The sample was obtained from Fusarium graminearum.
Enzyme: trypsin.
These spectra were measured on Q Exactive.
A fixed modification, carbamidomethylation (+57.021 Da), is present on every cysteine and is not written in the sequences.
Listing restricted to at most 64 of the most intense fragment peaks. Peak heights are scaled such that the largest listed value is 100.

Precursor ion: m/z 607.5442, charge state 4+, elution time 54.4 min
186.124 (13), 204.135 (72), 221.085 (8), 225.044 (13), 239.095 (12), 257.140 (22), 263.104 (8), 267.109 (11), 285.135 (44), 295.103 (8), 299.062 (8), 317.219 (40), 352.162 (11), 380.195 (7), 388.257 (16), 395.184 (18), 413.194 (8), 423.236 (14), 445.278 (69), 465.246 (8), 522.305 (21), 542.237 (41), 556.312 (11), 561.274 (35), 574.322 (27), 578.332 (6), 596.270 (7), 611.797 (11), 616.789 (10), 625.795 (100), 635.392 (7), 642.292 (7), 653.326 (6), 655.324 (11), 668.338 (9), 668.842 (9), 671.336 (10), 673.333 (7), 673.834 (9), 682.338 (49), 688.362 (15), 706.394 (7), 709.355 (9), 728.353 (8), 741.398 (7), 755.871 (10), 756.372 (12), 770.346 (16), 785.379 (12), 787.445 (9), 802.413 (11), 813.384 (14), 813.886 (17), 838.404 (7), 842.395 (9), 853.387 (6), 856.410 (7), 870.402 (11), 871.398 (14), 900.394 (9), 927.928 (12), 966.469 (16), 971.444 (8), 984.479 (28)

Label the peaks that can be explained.
204.135 y2 | 317.219 y3 | 388.257 y4 | 445.278 y5 | 574.322 y6 | 688.362 y7 | 802.413 y9 | 285.135 b2 | 413.194 b3 | 542.237 b4 | 655.324 b5 | 770.346 b6 | 871.398 b7 | 984.479 b8 | 561.274 b9²⁺ | 625.795 b10²⁺ | 682.338 b11²⁺ | 755.871 b12²⁺ | 813.384 b13²⁺ | 870.402 b15²⁺ | 186.124 y2-H2O | 556.312 y6-H2O | 671.336 y7-NH3 | 728.353 y8-NH3 | 785.379 y9-NH3 | 395.184 b3-H2O | 853.387 b7-H2O | 966.469 b8-H2O | 616.789 b10-H2O²⁺ | 673.333 b11-H2O²⁺ | 257.140 a2 | 263.104 int FD | 267.109 int HE | 380.195 int LHE | 673.834 b11-H2O²⁺ isotope | 756.372 b12²⁺ isotope | 813.886 b13²⁺ isotope

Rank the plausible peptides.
{"HFQELDTLHELFDGGNEGALGK": 0.99}

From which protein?
Capsule polysaccharide biosynthesis protein (FUG_LOCUS35089, A0A4U9EI17, Gibberella zeae), residues 321 to 342.

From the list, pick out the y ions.
y2, y3, y4, y5, y6, y7 and y9.

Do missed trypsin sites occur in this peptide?
No, none.

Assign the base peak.
That's b10²⁺ at m/z 625.795, in other words the first 10 residues (HFQELDTLHE), charge 2+.